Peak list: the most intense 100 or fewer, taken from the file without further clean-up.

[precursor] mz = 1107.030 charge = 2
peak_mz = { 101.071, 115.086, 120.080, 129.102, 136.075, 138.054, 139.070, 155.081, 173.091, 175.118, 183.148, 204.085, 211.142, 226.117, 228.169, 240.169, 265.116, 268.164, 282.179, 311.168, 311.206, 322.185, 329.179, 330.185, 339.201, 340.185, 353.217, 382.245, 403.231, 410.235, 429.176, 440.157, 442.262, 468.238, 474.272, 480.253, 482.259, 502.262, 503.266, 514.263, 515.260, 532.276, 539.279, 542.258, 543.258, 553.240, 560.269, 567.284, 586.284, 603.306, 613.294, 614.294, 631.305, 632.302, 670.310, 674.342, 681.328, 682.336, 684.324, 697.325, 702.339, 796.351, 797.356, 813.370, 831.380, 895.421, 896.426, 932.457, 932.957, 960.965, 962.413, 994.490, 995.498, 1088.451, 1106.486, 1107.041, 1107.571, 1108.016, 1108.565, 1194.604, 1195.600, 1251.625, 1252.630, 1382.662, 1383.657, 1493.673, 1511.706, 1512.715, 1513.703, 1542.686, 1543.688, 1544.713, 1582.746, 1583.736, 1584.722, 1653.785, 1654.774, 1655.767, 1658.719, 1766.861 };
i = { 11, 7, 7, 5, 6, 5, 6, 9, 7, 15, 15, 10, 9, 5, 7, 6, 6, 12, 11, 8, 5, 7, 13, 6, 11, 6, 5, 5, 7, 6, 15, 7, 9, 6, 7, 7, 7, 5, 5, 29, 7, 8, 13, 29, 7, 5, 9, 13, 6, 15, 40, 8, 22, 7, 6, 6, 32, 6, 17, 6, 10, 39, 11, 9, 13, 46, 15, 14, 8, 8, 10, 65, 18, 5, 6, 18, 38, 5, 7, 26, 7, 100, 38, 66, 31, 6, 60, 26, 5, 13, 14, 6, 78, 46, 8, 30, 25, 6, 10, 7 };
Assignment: EYGPLAAEMGSIVVDNSSAFR
Match confidence: very strong, 99%
Could also be: none close
Modifications: none; Backbone bonds with an ion: 17 of 20
Peak annotations: y1 (175.12) | y2 (322.19) | y4 (480.25) | y5 (567.28) | y6 (681.33) | y7 (796.35) | y8 (895.42) | y9 (994.49) | y11 (1194.60) | y12 (1251.63) | y13 (1382.66) | y14 (1511.71) | y15 (1582.75) | y16 (1653.79) | y17 (1766.86) | y18²⁺ (932.46) | y19²⁺ (960.97) | b5 (560.27) | b6 (631.31) | b7 (702.34) | b8 (831.38) | b9 (962.41) | b4-H2O (429.18) | b5-H2O (542.26) | b6-H2O (613.29) | b7-H2O (684.32) | b8-H2O (813.37) | a2 (265.12) | a5 (532.28) | a6 (603.31) | a7 (674.34) | internal GP (155.08) | internal PL-CO (183.15) | internal PL (211.14) | internal GPL (268.16) | internal PLA (282.18) | internal GPLA (339.20) | internal PLAA (353.22) | internal PLAAE (482.26) | imm(F) (120.08) | imm(Y) (136.08) | b5-H2O M+1 (543.26) | b6-H2O M+1 (614.29) | y6 M+1 (682.34) | y7 M+1 (797.36) | y8 M+1 (896.43) | y18²⁺ M+1 (932.96) | y9 M+1 (995.50) | y11 M+1 (1195.60) | y12 M+1 (1252.63) | y13 M+1 (1383.66) | y14 M+1 (1512.72) | y15 M+1 (1583.74)

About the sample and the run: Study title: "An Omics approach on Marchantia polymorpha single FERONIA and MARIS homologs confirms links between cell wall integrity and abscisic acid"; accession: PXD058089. The specimen is from Marchantia polymorpha. Sample conditions: run type: fraction series; material: thallus with rhizoids; pooled conditions: Tak-1, Tak-2, Mpfer-1, Mpmri-1; extract: strong cation exchange fractionation; fraction: SCX fraction 5. Cleavage enzyme: trypsin. The fragmentation method was HCD, and the measurements were made on Q Exactive Plus.